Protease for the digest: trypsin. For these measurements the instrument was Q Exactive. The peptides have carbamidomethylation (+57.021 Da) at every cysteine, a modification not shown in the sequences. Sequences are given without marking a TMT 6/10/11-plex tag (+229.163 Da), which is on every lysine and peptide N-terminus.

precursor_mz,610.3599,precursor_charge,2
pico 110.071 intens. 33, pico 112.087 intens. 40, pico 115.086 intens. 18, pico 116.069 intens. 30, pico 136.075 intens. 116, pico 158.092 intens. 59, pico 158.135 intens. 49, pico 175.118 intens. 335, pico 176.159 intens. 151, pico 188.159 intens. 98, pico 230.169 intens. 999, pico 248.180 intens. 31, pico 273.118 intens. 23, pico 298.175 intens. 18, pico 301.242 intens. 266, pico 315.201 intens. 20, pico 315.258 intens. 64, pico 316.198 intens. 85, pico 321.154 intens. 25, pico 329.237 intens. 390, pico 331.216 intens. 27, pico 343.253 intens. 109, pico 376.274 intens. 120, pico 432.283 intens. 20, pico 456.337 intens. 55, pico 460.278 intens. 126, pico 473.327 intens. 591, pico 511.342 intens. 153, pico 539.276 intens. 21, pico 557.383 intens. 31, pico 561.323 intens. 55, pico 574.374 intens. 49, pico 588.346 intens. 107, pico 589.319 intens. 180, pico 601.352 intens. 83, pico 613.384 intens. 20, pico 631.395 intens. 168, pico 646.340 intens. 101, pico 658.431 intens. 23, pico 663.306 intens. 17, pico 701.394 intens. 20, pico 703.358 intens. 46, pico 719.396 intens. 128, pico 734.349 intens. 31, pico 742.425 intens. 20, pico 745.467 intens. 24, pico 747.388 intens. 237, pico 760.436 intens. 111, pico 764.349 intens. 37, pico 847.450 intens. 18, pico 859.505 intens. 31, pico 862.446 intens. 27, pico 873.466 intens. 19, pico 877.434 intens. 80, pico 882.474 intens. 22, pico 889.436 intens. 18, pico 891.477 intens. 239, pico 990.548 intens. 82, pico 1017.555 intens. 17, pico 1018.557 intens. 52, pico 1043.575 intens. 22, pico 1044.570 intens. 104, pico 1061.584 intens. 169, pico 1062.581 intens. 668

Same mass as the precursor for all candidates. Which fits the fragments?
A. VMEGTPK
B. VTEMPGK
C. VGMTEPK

Best fit: A
Per candidate, the matched b and y ions number 12 for A, 3 for B and 5 for C.

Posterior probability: 99%
Fragment matches: 230.169 whole tag | 301.242 a1 | 316.198 y4(2+) | 329.237 b1 | 376.274 y1 | 432.283 a2 | 460.278 b2 | 473.327 y2 | 561.323 a3 | 574.374 y3 | 589.319 b3 | 601.352 prec-H2O(2+) | 613.384 y4-H2O | 631.395 y4 | 646.340 b4 | 719.396 a5 | 742.425 y5-H2O | 747.388 b5 | 760.436 y5 | 873.466 y6-H2O | 891.477 y6